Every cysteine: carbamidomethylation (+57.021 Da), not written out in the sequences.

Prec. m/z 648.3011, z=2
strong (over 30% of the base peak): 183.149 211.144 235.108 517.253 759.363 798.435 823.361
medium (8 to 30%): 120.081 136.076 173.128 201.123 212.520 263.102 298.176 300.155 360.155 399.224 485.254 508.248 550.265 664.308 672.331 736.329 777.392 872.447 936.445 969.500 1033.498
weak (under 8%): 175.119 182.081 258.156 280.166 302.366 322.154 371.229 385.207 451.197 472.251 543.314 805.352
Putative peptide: DFPLSGEVEM(ox)R, very strong, 99%
Modifications: oxidation on M10
Molecular formula: C55H86N14O20S
Mass error: +1.0 ppm
Explained intensity: 83%
Cleavages seen: 8 of 10
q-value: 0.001
Protein's organism: Legionella pneumophila
Measured neutral mass: 1294.588 Da
Order not fixed by the main ion series: D1-F2, G6-E7
Identified fragments: y1+ at 175.119; y2+ at 322.154; y3+ at 451.197; y4+ at 550.265; y6+ at 736.329; y7+ at 823.361; y8+ at 936.445; y9+ at 1033.498; y9++ at 517.253; b2+ at 263.102; b3+ at 360.155; y2-CH4SO+ at 258.156; y6-CH4SO+ at 672.331; y7-CH4SO+ at 759.363; y7-H2O+ at 805.352; y8-CH4SO+ at 872.447; y9-CH4SO+ at 969.500; y9-CH4SO++ at 485.254; y9-H2O++ at 508.248; a2+ at 235.108; int. LS-CO at 173.128; int. PL-CO at 183.149; int. LS at 201.123; int. PL at 211.144; int. PLS-H2O at 280.166; int. PLS at 298.176; immonium F at 120.081

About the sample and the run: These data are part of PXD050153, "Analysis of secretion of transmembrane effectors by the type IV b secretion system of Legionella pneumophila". Material from Legionella pneumophila was analysed. Sucrose gradient membrane fractionation into 12 fractions, optional 8 M urea extraction, SDS-PAGE, in-gel trypsin/chymotrypsin digestion; Easy-nLC 1200 reversed phase 57 or 87 min gradient, Q Exactive HF data-dependent HCD. Protease: trypsin. Fragmentation: HCD.